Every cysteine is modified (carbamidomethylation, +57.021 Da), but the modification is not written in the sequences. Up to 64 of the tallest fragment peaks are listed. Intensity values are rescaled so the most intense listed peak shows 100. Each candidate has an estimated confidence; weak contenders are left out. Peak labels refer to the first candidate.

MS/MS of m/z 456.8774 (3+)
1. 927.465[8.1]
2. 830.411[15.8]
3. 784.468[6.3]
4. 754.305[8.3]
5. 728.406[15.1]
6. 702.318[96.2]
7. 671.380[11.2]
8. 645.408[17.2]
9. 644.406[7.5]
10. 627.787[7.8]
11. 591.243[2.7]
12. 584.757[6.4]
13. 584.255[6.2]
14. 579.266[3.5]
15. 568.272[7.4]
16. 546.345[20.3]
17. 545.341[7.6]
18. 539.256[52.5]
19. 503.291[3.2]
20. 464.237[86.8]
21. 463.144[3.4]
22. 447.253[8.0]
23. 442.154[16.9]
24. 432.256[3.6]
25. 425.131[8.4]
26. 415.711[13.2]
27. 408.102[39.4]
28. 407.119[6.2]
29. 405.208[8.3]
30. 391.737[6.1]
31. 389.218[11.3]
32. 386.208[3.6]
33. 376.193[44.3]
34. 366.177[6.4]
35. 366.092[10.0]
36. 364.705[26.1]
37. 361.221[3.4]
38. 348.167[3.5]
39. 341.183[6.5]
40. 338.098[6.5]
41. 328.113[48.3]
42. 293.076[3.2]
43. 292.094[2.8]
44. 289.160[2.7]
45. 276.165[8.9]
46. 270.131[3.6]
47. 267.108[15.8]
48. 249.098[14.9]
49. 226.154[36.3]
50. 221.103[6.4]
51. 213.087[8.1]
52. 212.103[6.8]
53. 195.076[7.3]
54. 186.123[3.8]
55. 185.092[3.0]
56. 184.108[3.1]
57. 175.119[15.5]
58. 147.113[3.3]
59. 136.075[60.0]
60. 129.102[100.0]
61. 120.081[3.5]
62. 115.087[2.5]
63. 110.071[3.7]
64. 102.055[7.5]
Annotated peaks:
y1: 175.12
y2: 289.16
y3: 376.19
y4: 539.26
y4++: 270.13
y5: 702.32
y6: 830.41
y6++: 415.71
y7: 927.47
y7++: 464.24
y8+++: 348.17
y9++: 579.27
y10++: 627.79
b2: 212.10
b4: 442.15
b2-NH3: 195.08
b4-NH3: 425.13
a2: 184.11
int(PD-CO): 185.09
int(PD): 213.09
int(PK): 226.15
int(PDD): 328.11
int(DPK): 341.18
int(PKY): 389.22
imm(Y): 136.08
Call: NPDDPKYYSNR
Confidence: 99%
Formula: C59H85N17O21
Share of listed intensity explained: 57%
Species: Nasonia vitripennis
Precursor neutral mass: 1367.610 Da
Order not shown by the fragments: none

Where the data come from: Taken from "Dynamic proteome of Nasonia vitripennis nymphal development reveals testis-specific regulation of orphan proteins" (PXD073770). Sample from Nasonia vitripennis. Protease: trypsin. Instrument = Q Exactive HF.